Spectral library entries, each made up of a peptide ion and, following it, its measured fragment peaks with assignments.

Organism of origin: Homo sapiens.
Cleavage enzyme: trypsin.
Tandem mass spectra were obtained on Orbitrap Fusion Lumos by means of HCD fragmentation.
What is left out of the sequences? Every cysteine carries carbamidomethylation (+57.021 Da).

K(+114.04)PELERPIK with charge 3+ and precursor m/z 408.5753
115.050:158 120.080:102 129.102:874 [y1-H2O] 130.086:398 [y1-NH3] 141.102:602 147.112:498 [y1] 166.061:105 175.119:372 178.202:91 178.217:474
199.108:131 215.138:150 217.082:184 223.156:118 227.103:177 240.134:125 245.077:286 249.099:132 251.151:184 267.109:139
270.123:117 278.152:115 283.176:94 285.131:88 289.687:139 351.194:130 360.195:131 362.183:115 379.703:220 380.196:440
389.568:595 405.728:112 417.257:101 431.271:99 433.763:102 [y7-H2O++] 454.253:88 469.237:120 [b3] 473.283:369 483.270:89 488.293:182
491.291:999 [y8++] 493.275:138 497.303:154 510.799:155 511.294:99 518.307:127 555.338:172 559.330:100 572.354:162 573.341:237
574.336:166 584.351:112 642.397:180 [y5] 672.414:102 687.426:102 701.375:118 729.438:91 755.481:410 [y6] 756.470:184 807.471:132
835.466:157 853.487:88 884.519:343 [y7] 981.571:229 [y8]
ID confidence: 99%

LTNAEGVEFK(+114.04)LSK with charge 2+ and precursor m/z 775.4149
178.217:999 186.087:102 [NA internal] 187.144:72 [a2] 217.441:73 234.145:121 [y2] 289.138:90 400.165:104 400.224:84 [b4] 426.129:98 458.714:74
639.012:117 736.426:140 [y5] 766.411:92 [precursor-H2O++] 865.477:339 [y6] 993.469:111 1021.567:619 [y8] 1150.601:294 [y9] 1151.622:252 1178.560:146 1221.651:198 [y10]
1335.684:206 [y11] 1515.672:93
ID confidence: 98%

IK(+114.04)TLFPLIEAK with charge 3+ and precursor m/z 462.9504
127.618:45 129.102:96 [y1-H2O] 136.076:61 136.419:42 143.448:55 147.114:64 [y1] 149.044:119 175.119:64 178.218:561 183.148:130
211.144:198 218.149:223 [y2] 227.174:59 324.228:162 [PLI internal] 329.183:144 [y3-H2O] 335.710:301 [y6++] 341.019:249 347.193:191 [y3] 350.216:81 [b5-H2O++] 359.029:999
405.467:64 429.090:243 430.091:726 445.551:87 446.121:144 453.271:130 [PLIE internal] 457.278:102 [b3] 458.272:86 460.277:288 [y4] 467.264:73
485.272:97 570.362:177 [b4] 573.360:267 [y5] 617.367:82 654.920:76 664.138:84 670.414:562 [y6] 717.431:176 [b5]
ID confidence: 99%